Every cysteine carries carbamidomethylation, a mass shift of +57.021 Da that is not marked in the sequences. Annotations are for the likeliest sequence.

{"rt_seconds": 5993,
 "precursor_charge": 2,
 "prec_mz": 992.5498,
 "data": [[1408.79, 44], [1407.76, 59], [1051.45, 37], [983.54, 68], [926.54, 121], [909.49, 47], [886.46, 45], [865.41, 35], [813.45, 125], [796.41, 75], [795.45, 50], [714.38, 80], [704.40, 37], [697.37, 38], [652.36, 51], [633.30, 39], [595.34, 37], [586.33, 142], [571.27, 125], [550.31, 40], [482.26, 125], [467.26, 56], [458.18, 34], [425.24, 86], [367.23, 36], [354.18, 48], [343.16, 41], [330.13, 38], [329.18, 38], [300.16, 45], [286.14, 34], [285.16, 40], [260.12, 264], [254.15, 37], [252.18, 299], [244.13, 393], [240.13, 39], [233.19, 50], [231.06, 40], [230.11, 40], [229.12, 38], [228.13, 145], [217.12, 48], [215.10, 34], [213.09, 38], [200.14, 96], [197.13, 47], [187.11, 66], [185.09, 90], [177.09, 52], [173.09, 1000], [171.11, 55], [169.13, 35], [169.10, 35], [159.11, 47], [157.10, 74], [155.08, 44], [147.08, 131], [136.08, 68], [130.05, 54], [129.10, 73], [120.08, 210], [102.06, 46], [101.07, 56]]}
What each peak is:
ion	m/z
y(2)	173.09
y(3)	260.12
b(2)	228.13
b(3)	285.16
b(6)	586.33
b(7)	714.38
b(8)	813.45
b(9)	926.54
b(10)	983.54
b(14)	1407.76
y(2)-H2O	155.08
y(9)-H2O	886.46
b(4)-H2O	354.18
b(5)-H2O	467.26
b(8)-H2O	795.45
b(8)-NH3	796.41
b(9)-NH3	909.49
a(2)	200.14
int. SP-CO	157.10
int. PV-CO	169.13
int. IG	171.11
int. SP	185.09
int. DV-CO	187.11
int. PV	197.13
int. DV	215.10
int. LD	229.12
int. TQ	230.11
int. GPV	254.15
int. DVA	286.14
int. TQV	329.18
int. PVLD	425.24
imm. Q	101.07
imm. F	120.08
Best hit: NIGSITQVIGPVLDVAFSPG
Probability correct: 0.90
Chemical formula: C90H146N22O28; Calculated mass: 1983.0677 Da; Precursor error: +8.7 ppm; Matched intensity: 61%; Source protein: ATP synthase subunit beta, chloroplastic (atpB, P06284); Location: 17-36; Peptide ends: one end was not made by the enzyme; Order taken from the database: N1-I2, S4-T6, P11-D14, V15-F17, P19-G20

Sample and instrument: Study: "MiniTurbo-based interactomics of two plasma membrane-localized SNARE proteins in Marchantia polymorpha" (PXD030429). Source species: Marchantia polymorpha. Protein digestion was performed with trypsin. MS/MS on Q Exactive, fragmentation by HCD.